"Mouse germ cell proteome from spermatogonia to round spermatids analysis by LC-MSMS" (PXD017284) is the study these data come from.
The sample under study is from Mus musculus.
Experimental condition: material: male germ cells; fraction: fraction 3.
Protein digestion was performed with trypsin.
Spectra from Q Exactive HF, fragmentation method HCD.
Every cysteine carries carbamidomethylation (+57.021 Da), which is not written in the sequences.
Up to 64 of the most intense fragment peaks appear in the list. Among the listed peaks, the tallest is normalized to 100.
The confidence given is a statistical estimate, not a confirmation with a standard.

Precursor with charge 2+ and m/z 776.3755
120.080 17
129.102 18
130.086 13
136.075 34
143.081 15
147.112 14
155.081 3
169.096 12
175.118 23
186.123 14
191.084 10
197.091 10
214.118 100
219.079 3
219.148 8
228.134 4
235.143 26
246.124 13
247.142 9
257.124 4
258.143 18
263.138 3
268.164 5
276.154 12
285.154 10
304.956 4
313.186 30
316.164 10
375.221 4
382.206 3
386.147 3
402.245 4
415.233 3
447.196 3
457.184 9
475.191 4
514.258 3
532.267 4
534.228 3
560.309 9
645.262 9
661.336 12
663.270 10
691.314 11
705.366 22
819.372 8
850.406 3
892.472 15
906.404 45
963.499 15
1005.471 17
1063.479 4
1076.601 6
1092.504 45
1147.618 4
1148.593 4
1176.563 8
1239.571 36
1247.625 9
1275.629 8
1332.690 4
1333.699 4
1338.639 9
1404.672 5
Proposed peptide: VNVFSVSQCENIR - 99%
Intensity explained: 49%
Backbone bonds with an ion: 9 of 12
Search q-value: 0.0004
From protein: Origin recognition complex subunit 3 (Orc3, Q9JK30)
Protein positions: 361-373
Species: Mus musculus
Precursor neutral mass: 1550.736 Da
Fragment matches: 214.12 = b2, 906.40 = y7, 1092.50 = y9, 1239.57 = y10, 313.19 = b3, 175.12 = y1, 120.08 = immonium F, 1005.47 = y8, 186.12 = a2, 691.31 = y5, 197.09 = b2-NH3, 1338.64 = y11, 247.14 = internal VF, 819.37 = y6, 219.15 = internal VF-CO, 475.19 = internal VSQC, 228.13 = internal NI, 402.25 = y3, 514.26 = y4-NH3